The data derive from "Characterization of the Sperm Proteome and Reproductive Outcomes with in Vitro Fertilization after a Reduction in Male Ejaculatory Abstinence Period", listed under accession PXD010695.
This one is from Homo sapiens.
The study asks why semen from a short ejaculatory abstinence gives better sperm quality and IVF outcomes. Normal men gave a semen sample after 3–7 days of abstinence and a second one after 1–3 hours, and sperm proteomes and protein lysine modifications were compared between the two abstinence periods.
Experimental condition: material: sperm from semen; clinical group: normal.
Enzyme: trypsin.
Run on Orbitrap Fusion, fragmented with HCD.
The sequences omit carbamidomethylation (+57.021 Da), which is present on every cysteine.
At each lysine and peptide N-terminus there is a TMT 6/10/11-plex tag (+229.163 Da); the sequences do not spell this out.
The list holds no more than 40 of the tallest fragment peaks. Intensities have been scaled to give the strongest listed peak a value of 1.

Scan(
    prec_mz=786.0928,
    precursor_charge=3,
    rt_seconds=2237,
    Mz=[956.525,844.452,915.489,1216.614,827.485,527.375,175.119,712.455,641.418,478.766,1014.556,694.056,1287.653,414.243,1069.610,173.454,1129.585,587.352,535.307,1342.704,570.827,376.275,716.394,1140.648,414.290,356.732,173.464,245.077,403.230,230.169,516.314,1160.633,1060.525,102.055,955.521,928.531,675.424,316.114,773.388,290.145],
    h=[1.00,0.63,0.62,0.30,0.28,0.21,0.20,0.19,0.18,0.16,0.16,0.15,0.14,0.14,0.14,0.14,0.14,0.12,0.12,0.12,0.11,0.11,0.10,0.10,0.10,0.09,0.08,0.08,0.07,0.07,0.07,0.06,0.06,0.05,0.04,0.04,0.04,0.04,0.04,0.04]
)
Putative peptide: ALINADELASDVAGAEALLDR - 0.99
Formula: C98[13C]4H171N26[15N]O36; Calculated monoisotopic mass: 2355.2485 Da; Explained intensity: 79%; Bonds covered: 18 of 20; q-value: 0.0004; From protein: Spectrin alpha chain, non-erythrocytic 1 (SPTAN1, Q13813); Position in protein: 382-402; Protein's organism: Homo sapiens; Stretches of unproven order: A1-L2, G14-A15
Explained peaks:
  102.055 immonium E
  175.119 y(1)
  230.169 intact tag
  245.077 int. DE
  290.145 y(2)
  316.114 int. ADE
  403.230 y(3)
  414.290 b(2)
  516.314 y(4)
  527.375 b(3)
  587.352 y(5)
  641.418 b(4)
  712.455 b(5)
  716.394 y(6)
  827.485 b(6)
  844.452 y(8)
  915.489 y(9)
  928.531 a(7)
  956.525 b(7)
  1014.556 y(10)
  1069.610 b(8)
  1129.585 y(11)
  1140.648 b(9)
  1216.614 y(12)
  1287.653 y(13)
  1342.704 b(11)